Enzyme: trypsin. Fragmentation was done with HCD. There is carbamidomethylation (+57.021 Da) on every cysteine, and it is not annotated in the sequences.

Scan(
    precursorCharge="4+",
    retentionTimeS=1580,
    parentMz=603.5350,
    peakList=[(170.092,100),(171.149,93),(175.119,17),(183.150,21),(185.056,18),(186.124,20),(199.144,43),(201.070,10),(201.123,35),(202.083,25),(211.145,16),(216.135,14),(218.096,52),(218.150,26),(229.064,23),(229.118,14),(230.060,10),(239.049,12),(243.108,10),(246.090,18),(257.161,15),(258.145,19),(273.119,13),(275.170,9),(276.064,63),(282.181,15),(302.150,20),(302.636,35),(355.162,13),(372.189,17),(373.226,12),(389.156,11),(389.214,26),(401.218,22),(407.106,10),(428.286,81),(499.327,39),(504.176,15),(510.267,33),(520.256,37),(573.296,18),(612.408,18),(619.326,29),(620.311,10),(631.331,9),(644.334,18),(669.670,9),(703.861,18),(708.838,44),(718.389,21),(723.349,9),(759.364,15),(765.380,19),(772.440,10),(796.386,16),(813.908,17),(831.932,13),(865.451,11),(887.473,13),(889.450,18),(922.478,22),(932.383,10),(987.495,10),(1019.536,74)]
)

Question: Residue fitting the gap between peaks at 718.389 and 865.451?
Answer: That is a gap of 147.062, so it matches phenylalanine (F) (residue mass 147.068).

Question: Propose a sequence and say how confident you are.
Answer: NMCDIDAGKGDSKPGFVVMNQK
Confidence: firm

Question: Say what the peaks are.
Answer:
mz,ion
218.096,a(2)
229.064,b(2)-NH3
246.090,b(2)
257.161,y(2)-H2O
258.145,y(2)-NH3
275.170,y(2)
302.150,PGF internal
372.189,y(3)-NH3
389.214,y(3)
401.218,PGFV internal
407.106,MCD internal
504.176,CDID internal
510.267,y(9)++
520.256,y(4)
619.326,y(5)
631.331,PGFVVM internal
703.861,y(13)++
718.389,y(6)
831.932,y(16)++
865.451,y(7)
889.450,y(17)++
922.478,y(8)
1019.536,y(9)
Another precursor seems to contribute: VVSNASCTTNCLAPLAK/3 at m/z 602.63, with b(2) 199.144, y(2) 218.150, y(4) 428.286, y(5) 499.327, y(6) 612.408, y(7) 772.440